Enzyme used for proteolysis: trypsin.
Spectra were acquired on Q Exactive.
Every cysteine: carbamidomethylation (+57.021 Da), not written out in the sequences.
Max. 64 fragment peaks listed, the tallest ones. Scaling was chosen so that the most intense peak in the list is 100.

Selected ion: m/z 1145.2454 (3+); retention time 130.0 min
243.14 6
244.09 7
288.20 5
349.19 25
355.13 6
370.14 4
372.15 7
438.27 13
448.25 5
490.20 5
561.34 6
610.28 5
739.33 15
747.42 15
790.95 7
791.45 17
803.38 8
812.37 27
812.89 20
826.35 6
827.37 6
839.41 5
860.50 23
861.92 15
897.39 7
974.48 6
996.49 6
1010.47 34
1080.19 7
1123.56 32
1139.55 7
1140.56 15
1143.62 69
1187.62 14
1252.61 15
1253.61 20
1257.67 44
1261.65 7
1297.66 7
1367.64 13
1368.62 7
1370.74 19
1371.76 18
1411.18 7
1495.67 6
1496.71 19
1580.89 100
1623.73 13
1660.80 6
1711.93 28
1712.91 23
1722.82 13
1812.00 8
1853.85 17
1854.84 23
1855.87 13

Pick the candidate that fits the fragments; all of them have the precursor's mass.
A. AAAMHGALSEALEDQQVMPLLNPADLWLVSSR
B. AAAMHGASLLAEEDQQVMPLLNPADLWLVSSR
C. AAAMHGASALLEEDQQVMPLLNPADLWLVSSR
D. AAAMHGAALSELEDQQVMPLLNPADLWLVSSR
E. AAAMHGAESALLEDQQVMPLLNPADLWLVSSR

E = AAAMHGAESALLEDQQVMPLLNPADLWLVSSR.

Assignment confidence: 99%
What each peak is: 349.19 [y3], 448.25 [y4], 561.34 [y5], 747.42 [y6], 860.50 [y7], 1143.62 [y10], 1257.67 [y11], 1370.74 [y12], 1580.89 [y14], 790.95 [y14 2+], 1711.93 [y15], 610.28 [b7], 739.33 [b8], 826.35 [b9], 897.39 [b10], 1010.47 [b11], 1123.56 [b12], 1252.61 [b13], 1367.64 [b14], 1495.67 [b15], 1623.73 [b16], 812.37 [b16 2+], 1722.82 [b17], 861.92 [b17 2+], 1853.85 [b18], 803.38 [b16-H2O 2+], 243.14 [internal LE], 244.09 [internal DQ], 372.15 [internal DQQ], 438.27 [internal PLLN], 1253.61 [b13 isotope], 1854.84 [b18 isotope]